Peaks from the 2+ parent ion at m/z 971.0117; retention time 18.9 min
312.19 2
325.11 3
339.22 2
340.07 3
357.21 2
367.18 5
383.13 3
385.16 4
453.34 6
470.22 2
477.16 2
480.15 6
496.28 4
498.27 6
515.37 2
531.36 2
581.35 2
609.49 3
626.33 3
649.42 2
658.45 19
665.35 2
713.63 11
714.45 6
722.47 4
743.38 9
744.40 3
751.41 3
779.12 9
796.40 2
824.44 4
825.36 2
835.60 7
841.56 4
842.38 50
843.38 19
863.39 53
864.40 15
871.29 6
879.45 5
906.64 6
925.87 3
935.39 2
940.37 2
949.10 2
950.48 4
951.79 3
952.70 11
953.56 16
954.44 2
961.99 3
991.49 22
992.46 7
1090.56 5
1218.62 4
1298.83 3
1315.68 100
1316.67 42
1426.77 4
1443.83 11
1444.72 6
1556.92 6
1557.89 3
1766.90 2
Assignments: a4+ 357.21; b4-H2O+ 367.18; b4+ 385.16; a5+ 470.22; y4+ 477.16; b5-H2O+ 480.15; y9++ 496.28; b5+ 498.27; b6+ 626.33; y12++ 658.45; y6+ 665.35; y13-H2O++ 713.63; y13++ 722.47; y14++ 779.12; y15++ 835.60; y8+ 863.39; y8+ iso1 864.40; y17++ 906.64; b9+ 950.48; precursor-H2O++ 961.99; y9+ 991.49; y9+ iso1 992.46; y10+ 1090.56; y11+ 1218.62; y12+ 1315.68; y12+ iso1 1316.67; y13-NH3+ 1426.77; y13+ 1443.83; y13+ iso1 1444.72; y14+ 1556.92; y14+ iso1 1557.89; b17+ 1766.90
Call: EAALLQPQVKPTSTAC(cam)AR
Probability: 99%
Modified residues: carbamidomethylation on C16; Calculated monoisotopic mass: 1940.0149 Da; Backbone bonds with an ion: 12 of 17; Protein's organism: Trypanosoma brucei; Order not fixed by the main ion series: P11-T12, S13-T14, A15-A17

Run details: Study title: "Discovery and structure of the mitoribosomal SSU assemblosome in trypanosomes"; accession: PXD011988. In terms of species, the sample is from Trypanosoma brucei brucei TREU927. Conditions of this sample: strain: TREU927; material: affinity-purified mitoribosomal small subunit assembly intermediate. The digestion used trypsin. The instrument was LTQ Orbitrap Elite. The fragment scans are low resolution (about ±0.5 m/z).